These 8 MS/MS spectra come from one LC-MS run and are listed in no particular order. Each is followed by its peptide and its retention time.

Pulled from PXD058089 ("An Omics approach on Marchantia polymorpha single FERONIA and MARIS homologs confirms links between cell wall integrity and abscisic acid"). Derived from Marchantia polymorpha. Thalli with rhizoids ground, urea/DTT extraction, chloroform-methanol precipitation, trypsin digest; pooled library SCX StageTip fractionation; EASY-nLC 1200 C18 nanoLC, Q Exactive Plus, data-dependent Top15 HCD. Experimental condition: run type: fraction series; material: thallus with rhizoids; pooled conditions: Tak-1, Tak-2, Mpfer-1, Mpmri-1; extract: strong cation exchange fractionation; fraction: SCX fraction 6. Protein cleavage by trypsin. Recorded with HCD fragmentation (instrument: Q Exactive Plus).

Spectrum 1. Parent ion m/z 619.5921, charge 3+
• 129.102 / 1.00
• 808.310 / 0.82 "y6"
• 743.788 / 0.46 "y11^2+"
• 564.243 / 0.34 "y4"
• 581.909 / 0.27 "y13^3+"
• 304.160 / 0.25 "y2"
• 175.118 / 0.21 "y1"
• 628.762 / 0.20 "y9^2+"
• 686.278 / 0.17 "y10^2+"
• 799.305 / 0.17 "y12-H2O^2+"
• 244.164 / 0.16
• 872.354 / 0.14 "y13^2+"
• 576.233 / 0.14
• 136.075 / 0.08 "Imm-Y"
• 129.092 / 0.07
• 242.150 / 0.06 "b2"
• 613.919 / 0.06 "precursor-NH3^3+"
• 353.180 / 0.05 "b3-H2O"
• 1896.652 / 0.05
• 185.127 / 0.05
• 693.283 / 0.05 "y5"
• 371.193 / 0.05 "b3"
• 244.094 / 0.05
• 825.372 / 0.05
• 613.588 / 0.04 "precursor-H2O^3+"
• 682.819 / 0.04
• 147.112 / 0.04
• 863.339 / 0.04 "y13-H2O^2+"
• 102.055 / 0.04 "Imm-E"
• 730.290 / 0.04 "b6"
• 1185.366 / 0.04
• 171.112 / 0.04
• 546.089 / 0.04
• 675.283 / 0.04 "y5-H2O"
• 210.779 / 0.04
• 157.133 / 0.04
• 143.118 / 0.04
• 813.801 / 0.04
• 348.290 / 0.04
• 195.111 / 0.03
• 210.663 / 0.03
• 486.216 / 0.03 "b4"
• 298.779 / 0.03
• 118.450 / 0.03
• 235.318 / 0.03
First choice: (+42.01)-AKEDDEYRDEMEER, almost certain
Retention time: 41.8 min

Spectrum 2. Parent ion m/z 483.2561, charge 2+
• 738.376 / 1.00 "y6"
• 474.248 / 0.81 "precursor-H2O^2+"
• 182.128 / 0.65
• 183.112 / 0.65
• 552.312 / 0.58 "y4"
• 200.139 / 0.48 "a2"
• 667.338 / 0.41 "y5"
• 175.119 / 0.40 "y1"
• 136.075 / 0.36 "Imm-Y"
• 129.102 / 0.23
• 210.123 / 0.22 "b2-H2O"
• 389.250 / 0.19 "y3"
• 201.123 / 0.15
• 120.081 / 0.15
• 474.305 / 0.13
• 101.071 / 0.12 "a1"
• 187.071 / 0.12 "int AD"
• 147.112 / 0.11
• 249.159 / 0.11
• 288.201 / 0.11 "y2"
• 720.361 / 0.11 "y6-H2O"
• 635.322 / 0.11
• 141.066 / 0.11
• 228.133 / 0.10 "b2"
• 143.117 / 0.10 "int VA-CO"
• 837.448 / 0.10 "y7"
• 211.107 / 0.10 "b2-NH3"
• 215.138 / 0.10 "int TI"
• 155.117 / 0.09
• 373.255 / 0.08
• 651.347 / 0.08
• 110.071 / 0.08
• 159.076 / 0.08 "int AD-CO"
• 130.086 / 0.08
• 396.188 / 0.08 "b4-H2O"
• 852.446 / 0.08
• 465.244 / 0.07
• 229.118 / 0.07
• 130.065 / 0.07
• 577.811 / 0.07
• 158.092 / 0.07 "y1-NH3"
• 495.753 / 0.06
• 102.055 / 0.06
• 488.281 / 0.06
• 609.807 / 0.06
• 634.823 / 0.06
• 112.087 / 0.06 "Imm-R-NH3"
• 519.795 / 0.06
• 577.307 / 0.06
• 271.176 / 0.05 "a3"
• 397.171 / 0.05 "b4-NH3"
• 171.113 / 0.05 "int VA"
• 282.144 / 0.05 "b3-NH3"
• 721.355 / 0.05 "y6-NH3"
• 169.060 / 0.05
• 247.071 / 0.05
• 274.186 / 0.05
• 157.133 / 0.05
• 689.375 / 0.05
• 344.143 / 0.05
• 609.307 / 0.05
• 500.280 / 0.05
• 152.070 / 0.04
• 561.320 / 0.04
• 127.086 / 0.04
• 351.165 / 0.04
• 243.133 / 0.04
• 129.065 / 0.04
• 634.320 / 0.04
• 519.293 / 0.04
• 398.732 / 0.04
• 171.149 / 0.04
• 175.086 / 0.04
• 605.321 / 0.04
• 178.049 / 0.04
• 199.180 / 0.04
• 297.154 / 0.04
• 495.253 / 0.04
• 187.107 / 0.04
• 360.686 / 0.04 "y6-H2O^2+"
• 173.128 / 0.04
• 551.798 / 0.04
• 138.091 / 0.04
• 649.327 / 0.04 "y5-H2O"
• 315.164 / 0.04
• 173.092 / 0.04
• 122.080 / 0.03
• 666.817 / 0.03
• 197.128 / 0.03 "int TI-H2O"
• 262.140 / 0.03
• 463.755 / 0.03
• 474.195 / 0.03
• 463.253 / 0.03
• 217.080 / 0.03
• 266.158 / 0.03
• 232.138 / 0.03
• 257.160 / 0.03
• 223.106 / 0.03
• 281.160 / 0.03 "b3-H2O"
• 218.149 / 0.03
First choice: QVADYTIR, almost certain
Retention time: 38.0 min

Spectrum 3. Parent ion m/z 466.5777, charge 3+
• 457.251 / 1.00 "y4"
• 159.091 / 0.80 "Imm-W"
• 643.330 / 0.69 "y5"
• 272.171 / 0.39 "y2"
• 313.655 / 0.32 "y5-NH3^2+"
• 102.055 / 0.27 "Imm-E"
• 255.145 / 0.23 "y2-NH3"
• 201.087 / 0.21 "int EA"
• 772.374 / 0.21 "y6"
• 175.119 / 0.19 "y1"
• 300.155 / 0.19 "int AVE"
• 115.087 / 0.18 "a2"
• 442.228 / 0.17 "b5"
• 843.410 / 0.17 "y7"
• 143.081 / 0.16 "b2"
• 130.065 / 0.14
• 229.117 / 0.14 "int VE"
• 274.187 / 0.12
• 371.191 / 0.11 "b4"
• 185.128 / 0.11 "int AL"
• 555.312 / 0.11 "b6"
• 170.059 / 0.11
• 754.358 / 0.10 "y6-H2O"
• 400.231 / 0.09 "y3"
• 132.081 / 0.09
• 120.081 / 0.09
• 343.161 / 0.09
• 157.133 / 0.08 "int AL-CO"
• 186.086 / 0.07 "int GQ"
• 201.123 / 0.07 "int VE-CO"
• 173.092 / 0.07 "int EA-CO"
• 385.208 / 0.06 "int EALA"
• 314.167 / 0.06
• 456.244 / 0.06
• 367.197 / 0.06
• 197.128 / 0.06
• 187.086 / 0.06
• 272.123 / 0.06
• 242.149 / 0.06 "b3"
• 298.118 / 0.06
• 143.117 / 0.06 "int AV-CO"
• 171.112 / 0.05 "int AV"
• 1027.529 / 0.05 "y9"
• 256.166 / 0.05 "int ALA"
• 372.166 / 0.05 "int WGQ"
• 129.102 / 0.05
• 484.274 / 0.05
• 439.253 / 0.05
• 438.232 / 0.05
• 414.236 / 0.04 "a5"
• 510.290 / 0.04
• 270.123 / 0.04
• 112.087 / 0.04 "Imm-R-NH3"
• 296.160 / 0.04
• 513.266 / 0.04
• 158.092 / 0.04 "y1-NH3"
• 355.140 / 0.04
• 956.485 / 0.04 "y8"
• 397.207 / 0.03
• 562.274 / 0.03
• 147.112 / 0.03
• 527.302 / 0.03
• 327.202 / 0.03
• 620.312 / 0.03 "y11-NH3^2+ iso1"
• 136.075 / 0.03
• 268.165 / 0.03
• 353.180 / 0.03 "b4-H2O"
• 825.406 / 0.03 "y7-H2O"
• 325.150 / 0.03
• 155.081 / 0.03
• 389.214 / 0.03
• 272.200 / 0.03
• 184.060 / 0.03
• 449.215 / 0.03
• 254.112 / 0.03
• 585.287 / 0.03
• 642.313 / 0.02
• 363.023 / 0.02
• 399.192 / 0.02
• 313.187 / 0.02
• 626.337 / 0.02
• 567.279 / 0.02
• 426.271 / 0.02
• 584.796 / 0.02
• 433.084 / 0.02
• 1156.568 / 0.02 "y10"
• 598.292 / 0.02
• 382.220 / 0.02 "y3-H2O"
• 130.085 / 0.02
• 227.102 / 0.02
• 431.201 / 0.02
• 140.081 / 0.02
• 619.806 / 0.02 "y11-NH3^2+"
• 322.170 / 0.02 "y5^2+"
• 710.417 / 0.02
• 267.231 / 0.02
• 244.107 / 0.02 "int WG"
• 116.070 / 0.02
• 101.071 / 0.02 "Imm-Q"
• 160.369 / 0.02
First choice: AAVEALAEWGQPR, almost certain
Retention time: 76.1 min

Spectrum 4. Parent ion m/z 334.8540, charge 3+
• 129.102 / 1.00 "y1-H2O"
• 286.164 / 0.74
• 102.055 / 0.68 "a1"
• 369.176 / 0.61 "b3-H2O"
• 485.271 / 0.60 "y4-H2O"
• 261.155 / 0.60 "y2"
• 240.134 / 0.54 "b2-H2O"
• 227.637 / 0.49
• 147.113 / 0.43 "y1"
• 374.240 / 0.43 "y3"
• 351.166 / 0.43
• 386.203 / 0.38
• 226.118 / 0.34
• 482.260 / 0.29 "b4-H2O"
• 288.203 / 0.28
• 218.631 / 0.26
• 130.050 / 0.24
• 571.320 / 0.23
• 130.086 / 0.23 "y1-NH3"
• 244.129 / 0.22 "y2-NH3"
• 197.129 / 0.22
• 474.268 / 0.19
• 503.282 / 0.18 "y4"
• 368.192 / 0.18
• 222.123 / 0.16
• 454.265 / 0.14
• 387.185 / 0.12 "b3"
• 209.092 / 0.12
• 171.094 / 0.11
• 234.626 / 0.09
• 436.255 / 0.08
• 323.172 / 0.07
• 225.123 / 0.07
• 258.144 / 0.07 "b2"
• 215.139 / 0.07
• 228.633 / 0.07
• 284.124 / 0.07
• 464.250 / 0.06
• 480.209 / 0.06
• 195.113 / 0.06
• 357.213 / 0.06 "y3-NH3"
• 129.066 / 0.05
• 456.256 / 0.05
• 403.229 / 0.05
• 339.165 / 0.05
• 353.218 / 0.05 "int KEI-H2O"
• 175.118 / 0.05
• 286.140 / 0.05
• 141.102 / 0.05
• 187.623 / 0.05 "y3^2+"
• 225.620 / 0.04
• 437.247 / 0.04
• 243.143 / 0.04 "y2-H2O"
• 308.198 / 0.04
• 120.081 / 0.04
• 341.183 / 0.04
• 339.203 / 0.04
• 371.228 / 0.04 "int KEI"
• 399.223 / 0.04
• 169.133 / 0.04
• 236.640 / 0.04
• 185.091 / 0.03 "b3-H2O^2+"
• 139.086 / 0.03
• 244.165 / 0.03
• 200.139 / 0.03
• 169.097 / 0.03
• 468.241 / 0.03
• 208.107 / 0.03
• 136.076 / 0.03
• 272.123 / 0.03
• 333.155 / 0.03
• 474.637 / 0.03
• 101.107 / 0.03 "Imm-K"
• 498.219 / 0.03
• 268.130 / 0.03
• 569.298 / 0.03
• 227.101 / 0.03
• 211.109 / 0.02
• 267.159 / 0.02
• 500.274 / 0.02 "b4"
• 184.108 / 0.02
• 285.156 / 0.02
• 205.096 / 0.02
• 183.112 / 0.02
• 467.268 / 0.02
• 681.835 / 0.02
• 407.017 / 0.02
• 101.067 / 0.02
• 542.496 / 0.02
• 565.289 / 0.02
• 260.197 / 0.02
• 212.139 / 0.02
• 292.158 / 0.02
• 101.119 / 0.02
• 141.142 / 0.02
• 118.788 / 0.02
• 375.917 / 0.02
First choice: EKEIELNK, almost certain
Retention time: 18.6 min

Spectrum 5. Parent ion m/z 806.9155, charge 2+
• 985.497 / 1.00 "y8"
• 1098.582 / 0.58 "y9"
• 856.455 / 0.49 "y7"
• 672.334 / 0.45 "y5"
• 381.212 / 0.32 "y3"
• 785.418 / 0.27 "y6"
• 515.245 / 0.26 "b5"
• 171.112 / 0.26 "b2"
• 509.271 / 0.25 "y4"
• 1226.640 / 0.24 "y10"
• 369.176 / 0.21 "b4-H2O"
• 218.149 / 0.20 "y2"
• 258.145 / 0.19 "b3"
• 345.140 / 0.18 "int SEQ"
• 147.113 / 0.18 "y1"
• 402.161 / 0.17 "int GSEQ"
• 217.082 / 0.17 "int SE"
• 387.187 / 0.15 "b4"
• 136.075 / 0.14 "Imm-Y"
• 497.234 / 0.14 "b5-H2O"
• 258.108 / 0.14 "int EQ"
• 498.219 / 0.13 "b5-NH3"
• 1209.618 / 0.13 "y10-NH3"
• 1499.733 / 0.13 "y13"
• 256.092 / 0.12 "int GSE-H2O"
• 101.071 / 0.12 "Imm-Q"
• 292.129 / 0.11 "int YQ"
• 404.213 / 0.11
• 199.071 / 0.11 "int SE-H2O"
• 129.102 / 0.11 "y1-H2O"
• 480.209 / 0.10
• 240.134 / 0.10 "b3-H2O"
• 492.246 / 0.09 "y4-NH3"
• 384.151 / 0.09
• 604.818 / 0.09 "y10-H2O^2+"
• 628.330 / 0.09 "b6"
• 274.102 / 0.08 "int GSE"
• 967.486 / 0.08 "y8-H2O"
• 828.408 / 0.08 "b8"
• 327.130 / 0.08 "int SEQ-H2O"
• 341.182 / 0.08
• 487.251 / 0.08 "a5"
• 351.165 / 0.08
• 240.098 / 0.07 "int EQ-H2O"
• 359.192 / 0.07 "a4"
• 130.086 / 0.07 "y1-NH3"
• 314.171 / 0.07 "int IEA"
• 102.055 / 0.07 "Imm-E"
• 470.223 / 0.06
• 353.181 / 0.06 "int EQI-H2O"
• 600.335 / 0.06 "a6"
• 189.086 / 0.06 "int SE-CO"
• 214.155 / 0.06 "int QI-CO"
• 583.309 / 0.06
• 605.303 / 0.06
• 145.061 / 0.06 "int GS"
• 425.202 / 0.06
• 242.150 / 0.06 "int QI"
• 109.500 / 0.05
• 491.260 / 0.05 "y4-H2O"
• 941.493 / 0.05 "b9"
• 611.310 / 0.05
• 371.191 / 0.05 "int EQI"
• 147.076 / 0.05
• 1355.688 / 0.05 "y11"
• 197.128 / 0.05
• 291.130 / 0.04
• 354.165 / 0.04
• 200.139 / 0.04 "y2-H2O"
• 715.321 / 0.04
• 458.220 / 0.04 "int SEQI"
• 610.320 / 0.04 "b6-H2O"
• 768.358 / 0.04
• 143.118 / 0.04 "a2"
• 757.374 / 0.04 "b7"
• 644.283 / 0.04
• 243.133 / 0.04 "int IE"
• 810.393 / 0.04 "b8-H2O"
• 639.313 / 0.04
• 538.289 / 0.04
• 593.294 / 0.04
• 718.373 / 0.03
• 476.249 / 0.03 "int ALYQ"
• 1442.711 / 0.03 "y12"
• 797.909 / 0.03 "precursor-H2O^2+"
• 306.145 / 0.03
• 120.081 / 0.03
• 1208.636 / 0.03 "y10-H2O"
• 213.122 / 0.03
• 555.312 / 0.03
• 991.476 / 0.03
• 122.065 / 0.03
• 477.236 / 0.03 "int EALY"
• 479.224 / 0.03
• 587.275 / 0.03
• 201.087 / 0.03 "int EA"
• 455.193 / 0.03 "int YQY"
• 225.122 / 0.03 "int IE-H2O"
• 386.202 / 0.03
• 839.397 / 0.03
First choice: IGSEQIEALYQYAK, almost certain
Retention time: 82.5 min

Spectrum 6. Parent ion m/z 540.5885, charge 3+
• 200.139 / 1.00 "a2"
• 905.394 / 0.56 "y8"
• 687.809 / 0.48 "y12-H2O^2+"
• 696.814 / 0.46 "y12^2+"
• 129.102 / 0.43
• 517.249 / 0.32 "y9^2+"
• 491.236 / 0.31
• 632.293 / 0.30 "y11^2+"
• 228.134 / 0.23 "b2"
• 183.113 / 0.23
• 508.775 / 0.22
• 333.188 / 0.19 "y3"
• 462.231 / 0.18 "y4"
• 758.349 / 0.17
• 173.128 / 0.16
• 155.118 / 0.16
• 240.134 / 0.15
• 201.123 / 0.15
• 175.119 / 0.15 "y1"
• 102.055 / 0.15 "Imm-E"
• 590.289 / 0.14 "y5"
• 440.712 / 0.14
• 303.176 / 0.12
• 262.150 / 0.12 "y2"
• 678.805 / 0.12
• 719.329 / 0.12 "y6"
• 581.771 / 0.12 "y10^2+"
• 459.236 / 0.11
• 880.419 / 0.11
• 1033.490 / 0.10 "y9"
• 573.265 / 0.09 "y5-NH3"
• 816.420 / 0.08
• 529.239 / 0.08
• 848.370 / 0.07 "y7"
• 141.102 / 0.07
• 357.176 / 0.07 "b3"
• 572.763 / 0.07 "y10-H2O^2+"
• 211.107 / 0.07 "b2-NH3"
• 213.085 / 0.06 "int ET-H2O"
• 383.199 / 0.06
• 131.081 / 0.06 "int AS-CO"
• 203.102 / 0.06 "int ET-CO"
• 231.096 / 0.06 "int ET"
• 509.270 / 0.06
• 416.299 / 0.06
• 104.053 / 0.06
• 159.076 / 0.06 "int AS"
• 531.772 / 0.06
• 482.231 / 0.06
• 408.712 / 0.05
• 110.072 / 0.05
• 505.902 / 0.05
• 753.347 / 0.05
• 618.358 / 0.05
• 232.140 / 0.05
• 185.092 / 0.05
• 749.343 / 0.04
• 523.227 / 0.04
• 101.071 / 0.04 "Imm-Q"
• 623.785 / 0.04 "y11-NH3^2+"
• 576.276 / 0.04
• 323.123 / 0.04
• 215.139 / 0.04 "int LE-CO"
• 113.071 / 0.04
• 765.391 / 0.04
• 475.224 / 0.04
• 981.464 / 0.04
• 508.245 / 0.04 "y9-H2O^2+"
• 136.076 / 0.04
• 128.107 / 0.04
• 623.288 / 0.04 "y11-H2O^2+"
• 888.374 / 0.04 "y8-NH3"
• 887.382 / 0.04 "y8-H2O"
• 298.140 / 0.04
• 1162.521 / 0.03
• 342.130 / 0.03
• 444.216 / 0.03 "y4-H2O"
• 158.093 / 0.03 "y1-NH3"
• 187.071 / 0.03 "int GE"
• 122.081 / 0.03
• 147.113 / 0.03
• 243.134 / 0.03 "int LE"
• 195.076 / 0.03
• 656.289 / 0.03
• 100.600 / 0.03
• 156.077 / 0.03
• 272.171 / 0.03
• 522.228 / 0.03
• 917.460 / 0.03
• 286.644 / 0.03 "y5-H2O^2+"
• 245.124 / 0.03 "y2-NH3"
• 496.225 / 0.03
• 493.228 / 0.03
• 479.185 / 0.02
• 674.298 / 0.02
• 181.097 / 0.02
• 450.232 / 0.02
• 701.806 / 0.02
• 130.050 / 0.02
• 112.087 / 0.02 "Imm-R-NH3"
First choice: NLETEKGEEQEASR, almost certain
Retention time: 21.0 min

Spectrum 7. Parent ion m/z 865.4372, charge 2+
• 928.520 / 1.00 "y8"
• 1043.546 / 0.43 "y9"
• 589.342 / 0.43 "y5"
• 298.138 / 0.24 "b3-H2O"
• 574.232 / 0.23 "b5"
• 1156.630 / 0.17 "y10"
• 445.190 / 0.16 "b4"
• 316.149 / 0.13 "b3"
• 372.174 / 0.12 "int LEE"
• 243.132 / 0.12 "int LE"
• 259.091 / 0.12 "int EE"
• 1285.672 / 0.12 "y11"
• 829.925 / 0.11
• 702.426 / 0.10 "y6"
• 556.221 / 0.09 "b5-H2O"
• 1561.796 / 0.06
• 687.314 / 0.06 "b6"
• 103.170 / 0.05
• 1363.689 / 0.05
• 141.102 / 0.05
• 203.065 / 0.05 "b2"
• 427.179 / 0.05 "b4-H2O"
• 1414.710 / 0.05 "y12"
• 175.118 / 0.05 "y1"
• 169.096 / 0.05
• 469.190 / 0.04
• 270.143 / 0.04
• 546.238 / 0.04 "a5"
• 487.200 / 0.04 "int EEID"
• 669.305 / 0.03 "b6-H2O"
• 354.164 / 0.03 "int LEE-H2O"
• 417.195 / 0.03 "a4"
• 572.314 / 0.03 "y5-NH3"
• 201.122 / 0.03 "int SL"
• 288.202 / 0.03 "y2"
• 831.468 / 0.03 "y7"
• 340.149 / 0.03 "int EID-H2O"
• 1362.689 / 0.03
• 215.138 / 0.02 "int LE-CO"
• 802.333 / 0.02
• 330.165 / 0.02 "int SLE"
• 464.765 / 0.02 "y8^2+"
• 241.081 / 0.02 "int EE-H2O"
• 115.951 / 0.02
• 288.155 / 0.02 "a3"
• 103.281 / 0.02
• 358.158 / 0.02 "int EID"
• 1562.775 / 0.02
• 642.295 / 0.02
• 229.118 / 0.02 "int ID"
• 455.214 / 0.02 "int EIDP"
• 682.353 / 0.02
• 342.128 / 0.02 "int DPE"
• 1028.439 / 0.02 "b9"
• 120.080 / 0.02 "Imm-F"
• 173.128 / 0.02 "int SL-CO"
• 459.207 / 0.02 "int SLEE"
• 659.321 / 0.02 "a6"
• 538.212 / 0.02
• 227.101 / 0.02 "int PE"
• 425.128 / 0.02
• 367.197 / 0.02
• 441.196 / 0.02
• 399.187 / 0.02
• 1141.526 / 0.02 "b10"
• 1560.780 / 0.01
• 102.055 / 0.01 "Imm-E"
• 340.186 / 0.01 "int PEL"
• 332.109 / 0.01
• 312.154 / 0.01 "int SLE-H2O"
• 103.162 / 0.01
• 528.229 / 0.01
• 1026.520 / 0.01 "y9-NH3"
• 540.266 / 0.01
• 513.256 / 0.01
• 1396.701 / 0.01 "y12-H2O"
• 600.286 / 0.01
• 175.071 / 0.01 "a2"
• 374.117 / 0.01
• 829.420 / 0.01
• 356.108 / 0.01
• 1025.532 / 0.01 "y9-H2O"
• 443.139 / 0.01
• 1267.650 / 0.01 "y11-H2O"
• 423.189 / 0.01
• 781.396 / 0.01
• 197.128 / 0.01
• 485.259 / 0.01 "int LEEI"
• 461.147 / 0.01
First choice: DSLEEIDPELPGFLR, almost certain
Retention time: 92.8 min

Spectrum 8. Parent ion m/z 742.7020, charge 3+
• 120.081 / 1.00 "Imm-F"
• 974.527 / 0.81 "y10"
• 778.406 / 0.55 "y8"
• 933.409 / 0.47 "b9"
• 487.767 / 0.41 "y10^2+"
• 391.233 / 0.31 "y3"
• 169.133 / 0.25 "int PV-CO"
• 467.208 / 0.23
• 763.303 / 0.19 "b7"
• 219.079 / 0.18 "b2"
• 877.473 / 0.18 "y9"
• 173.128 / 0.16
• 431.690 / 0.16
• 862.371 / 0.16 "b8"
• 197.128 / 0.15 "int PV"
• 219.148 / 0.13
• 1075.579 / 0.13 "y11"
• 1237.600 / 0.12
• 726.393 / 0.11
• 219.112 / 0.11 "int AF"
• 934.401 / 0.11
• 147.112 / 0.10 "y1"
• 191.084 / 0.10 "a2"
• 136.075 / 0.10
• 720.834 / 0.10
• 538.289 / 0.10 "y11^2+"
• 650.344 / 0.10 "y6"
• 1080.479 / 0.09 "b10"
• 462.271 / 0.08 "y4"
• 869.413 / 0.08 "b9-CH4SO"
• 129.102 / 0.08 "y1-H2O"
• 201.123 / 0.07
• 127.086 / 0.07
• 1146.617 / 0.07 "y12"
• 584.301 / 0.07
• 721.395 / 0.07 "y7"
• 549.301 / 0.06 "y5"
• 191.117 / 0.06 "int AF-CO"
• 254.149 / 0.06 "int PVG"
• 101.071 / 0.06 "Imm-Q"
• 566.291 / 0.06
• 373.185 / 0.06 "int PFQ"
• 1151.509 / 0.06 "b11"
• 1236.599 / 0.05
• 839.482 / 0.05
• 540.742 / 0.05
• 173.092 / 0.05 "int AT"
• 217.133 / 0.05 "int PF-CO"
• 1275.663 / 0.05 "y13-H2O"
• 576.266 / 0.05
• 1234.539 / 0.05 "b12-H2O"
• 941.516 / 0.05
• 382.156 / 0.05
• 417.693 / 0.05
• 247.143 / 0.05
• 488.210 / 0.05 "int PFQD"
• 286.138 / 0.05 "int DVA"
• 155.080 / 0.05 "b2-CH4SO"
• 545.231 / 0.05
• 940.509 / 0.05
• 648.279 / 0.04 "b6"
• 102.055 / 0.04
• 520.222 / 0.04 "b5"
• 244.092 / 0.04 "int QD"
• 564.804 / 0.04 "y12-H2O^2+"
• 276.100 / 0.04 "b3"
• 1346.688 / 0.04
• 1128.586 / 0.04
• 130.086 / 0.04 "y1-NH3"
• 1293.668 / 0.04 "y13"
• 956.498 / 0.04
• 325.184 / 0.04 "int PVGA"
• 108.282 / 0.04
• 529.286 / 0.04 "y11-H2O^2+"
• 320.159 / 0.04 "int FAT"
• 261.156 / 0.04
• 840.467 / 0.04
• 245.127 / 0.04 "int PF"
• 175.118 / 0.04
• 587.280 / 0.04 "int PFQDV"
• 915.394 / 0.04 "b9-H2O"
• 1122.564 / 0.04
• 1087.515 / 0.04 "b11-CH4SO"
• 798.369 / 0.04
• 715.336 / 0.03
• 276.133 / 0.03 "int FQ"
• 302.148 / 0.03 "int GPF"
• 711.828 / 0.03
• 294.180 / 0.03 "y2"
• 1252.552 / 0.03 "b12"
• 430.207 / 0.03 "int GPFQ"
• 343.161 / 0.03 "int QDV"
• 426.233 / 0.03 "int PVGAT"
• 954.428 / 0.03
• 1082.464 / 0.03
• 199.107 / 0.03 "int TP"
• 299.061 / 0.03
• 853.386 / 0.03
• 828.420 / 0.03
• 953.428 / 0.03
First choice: M(+15.99)AGPFQDVAFATPVGATSAPFK, almost certain
Retention time: 87.9 min